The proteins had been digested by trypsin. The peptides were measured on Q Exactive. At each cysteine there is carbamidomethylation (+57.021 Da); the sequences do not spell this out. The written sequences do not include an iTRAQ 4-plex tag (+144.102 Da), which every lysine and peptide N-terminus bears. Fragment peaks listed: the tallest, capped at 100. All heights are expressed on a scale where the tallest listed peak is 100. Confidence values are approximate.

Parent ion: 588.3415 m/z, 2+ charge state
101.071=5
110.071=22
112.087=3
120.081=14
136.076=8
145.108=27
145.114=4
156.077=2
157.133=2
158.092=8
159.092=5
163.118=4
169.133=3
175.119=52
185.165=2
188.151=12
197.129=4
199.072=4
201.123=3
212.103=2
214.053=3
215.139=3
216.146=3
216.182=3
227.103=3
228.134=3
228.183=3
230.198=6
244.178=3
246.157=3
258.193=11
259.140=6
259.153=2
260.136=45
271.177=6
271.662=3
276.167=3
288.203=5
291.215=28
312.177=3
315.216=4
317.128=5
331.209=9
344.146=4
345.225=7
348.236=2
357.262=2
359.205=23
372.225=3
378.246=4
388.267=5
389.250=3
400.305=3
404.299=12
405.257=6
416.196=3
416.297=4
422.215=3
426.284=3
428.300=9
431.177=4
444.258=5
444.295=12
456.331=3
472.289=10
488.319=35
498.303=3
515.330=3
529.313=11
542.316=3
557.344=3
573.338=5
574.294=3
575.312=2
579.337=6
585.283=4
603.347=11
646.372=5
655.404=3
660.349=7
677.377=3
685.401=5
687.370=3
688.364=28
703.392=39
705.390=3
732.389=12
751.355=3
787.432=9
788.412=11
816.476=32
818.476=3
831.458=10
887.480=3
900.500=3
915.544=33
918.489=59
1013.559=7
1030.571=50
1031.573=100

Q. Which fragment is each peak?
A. 175.119 y1 +R, 276.167 y2 +T, 389.250 y3 +L, 488.319 y4 +V, 603.347 y5 +D, 732.389 y6 +E, 831.458 y7 +V, 918.489 y8 +S, 258.193 b1 +L, 345.225 b2 +S, 444.295 b3 +V, 573.338 b4 +E, 688.364 b5 +D, 787.432 b6 +V, 158.092 y1-NH3, 259.140 y2-NH3, 372.225 y3-NH3, 426.284 b3-H2O, 230.198 a1, 416.297 a3, 579.337 parent-H2O++, 344.146 internal-VED, 431.177 internal-SVED, 112.087 R-NH3 immonium, 145.108 tag ion

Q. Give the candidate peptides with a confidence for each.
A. LSVEDVLTR 99%

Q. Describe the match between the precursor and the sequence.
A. The error is +0.4 ppm relative to the theoretical m/z of 588.3412.

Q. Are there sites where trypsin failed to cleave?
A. No missed cleavages.